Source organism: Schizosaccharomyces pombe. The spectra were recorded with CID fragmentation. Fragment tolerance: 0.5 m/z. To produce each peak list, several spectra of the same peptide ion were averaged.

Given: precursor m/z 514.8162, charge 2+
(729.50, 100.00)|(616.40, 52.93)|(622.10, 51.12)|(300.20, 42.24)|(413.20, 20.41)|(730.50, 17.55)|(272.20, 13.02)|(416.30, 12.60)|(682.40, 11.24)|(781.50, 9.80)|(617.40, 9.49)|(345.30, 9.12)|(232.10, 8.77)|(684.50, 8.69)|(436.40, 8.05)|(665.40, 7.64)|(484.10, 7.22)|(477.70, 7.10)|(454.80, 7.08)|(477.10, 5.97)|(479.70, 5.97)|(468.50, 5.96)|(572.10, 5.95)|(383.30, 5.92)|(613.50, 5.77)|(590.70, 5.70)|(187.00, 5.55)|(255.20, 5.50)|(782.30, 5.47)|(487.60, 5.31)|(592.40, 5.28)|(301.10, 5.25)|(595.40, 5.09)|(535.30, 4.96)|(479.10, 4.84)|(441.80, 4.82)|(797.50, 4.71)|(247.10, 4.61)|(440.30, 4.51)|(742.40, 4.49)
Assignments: {"729.50": "y(7)", "616.40": "y(6)", "300.20": "b(2)", "413.20": "b(3)", "730.50": "y(7) 13C", "272.20": "a(2)", "416.30": "y(4)", "617.40": "y(6) 13C", "345.30": "y(3)", "232.10": "y(2)", "684.50": "b(6)", "613.50": "b(5)", "595.40": "b(5)-H2O", "797.50": "b(7)"}
Likeliest peptide: LWIVTAIGR
Conf.: 99%
PTMs: none; Chemical formula: C49H81N13O11; Theoretical neutral mass: 1027.6179 Da; Explained intensity: 60%; Taxon: Schizosaccharomyces pombe; Stretches of unproven order: L1-W2, V4-T5, G8-R9